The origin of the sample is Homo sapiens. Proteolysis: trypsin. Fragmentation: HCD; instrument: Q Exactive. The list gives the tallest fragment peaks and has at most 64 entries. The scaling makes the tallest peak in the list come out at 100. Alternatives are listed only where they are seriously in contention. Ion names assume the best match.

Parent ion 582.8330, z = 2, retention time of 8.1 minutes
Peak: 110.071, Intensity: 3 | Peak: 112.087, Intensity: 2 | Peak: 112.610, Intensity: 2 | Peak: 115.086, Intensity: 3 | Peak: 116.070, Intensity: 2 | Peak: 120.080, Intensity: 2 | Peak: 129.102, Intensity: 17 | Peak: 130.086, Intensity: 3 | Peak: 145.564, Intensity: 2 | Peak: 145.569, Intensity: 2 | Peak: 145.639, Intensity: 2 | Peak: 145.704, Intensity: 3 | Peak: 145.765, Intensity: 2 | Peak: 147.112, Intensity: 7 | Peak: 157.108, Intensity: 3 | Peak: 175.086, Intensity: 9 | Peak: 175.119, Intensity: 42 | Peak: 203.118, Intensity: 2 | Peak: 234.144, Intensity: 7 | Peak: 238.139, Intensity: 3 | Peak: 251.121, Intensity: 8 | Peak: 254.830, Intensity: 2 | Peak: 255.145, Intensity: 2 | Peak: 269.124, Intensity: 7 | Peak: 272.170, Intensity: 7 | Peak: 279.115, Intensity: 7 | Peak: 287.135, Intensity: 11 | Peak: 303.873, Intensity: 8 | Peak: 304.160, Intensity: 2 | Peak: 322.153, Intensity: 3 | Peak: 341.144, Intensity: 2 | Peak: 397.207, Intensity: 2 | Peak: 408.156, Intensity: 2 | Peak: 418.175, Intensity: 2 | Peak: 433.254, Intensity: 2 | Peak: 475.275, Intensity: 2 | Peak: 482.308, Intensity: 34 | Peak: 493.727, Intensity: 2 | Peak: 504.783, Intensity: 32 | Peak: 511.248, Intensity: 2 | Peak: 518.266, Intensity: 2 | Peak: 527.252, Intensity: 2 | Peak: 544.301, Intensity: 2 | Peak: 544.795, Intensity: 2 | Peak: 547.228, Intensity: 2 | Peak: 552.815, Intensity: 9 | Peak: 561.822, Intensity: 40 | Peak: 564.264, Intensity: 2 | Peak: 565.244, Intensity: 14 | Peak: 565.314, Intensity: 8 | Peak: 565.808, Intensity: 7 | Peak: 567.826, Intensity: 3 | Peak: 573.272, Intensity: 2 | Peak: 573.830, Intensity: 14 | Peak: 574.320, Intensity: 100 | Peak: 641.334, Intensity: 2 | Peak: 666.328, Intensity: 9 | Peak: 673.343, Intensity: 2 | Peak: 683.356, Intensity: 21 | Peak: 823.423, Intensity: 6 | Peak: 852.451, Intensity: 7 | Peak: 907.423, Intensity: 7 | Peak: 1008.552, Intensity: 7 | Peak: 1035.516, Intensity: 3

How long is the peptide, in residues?
It contains 10 residues.

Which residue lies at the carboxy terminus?
It is arginine (R).

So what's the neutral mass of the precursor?
1163.651 Da, from (m/z − 1.00728) × 2.

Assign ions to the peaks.
y1+ +R (175.12) | y2+ +P (272.17) | y4+ +PL (482.31) | y8+ (852.45) | y9+ +R (1008.55) | y9++ (504.78) | b6+ (683.36) | y1-H2O+ (157.11) | y2-NH3+ (255.15) | b6-NH3+ (666.33) | p-H2O++ (573.83) | p-NH3++ (574.32) | imm. R-NH3 (112.09)

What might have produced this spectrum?
RRGSPEPLPR
Probability: 95%

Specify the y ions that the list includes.
y1, y2, y4, y8 and y9.

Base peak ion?
The identity of the m/z 574.320 peak is p-NH3++: the whole peptide after loss of ammonia.

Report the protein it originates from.
PGC-1 and ERR-induced regulator in muscle protein 1 (PERM1, Q5SV97), residues 630 to 639.